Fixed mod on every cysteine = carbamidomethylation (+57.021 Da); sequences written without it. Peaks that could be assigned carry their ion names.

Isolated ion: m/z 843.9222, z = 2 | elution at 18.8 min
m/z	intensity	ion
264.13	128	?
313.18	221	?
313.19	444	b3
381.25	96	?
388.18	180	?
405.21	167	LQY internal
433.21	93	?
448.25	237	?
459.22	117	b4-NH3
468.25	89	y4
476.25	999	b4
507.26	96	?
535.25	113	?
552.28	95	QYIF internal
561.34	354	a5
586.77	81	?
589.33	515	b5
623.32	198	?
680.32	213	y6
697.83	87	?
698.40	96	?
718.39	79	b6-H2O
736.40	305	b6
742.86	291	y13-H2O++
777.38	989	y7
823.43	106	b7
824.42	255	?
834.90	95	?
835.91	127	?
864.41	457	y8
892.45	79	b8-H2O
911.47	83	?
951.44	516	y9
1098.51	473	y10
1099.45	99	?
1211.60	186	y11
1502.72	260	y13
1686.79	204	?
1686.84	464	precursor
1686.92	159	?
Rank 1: ALQYIFSSPPDYGTK, confident, 99%
Elemental formula: C79H115N17O24
Calculated mass: 1685.8301 Da
Explained intensity: 73%
Bond coverage: 9 of 14
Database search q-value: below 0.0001
From protein: GTPase-activating protein SAC7 (SAC7, P17121)
Position in protein: 183-197
Observed mass: 1685.830 Da
Order not shown by the fragments: A1-L2, P10-D11, Y12-K15

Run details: Sample organism: Saccharomyces cerevisiae. The protease here was trypsin. The instrument was timsTOF Pro.